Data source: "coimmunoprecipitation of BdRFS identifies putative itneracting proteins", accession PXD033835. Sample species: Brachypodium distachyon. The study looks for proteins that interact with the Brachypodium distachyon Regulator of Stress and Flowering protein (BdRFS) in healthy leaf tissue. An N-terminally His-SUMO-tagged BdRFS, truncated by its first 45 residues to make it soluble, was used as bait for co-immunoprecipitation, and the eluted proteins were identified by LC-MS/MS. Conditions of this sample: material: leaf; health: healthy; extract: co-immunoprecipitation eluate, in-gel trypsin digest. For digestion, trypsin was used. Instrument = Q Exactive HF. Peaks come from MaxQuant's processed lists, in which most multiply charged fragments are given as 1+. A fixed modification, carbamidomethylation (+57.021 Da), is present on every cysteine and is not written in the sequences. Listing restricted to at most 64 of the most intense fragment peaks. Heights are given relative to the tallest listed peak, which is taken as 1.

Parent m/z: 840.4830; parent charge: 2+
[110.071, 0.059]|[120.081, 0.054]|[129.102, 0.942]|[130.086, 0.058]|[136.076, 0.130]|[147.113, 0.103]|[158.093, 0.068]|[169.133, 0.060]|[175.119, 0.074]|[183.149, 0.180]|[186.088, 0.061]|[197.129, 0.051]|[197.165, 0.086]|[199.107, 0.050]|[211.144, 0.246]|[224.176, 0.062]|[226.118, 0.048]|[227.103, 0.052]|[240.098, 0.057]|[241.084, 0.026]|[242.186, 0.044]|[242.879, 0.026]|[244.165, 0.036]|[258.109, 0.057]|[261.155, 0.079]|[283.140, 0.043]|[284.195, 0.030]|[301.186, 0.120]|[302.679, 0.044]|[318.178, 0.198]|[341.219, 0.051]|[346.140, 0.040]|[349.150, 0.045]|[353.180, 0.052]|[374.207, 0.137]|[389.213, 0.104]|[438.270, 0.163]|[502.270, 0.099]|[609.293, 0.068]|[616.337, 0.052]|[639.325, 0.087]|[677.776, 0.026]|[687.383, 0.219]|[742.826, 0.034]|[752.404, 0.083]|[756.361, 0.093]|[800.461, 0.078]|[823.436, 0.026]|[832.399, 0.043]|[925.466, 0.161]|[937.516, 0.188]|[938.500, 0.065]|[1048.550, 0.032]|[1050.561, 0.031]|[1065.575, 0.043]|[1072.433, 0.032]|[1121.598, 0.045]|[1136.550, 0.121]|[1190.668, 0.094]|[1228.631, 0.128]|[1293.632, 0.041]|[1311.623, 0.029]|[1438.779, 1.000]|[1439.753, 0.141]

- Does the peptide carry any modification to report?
  No, none to report.

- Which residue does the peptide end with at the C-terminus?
  Lysine (K).

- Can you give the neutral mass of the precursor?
  Using (m/z − 1.00728) × 2, the mass is 1678.951 Da.

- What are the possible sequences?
  KIPLYQHIANLAGNK [firm]

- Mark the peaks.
  110.071: imm(H)
129.102: y1-H2O
130.086: y1-NH3
136.076: imm(Y)
147.113: y1
224.176: b2-H2O
242.186: b2
261.155: y2
318.178: y3
374.207: int PLY
389.213: y4
616.337: y6
639.325: int PLYQH
687.383: y7
752.404: int PLYQHI
800.461: y8
937.516: y9
1048.550: y10-NH3
1065.575: y10
1228.631: y11
1438.779: y13

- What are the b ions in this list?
  b2.

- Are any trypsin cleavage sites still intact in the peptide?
  1 found, after K1.

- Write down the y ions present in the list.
  y1, y2, y3, y4, y6, y7, y8, y9, y10, y11 and y13.